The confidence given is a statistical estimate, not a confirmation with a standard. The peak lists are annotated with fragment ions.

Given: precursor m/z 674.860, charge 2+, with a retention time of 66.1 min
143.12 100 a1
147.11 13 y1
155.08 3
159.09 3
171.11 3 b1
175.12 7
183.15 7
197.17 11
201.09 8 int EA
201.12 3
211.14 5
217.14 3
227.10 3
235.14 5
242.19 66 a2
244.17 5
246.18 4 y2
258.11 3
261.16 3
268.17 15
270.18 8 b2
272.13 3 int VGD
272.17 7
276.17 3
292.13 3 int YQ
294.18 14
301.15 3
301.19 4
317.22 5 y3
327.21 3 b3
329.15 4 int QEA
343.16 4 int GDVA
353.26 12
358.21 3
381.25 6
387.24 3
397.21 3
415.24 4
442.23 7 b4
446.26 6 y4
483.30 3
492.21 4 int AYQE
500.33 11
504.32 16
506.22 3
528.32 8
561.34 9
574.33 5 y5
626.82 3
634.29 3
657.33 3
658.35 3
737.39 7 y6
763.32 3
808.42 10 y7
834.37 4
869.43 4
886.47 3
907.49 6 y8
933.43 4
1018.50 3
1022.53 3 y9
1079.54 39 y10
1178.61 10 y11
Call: (cam)-LVGDVAYQEAVK [90%]
Mods: carbamidomethylation on the N-terminus; Elemental formula: C60H97N15O20; Matched intensity: 60%; Bonds covered: 11 of 11; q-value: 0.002; Observed mass: 1347.705 Da

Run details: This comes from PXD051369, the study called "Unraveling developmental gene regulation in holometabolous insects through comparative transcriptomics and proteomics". Source organism: Bombyx mori. Conditions of this sample: material: whole animal; time: pupa, day 3 post-pupation; stage: pupa. Protein cleavage by trypsin. Instrument: Orbitrap Exploris 480, HCD.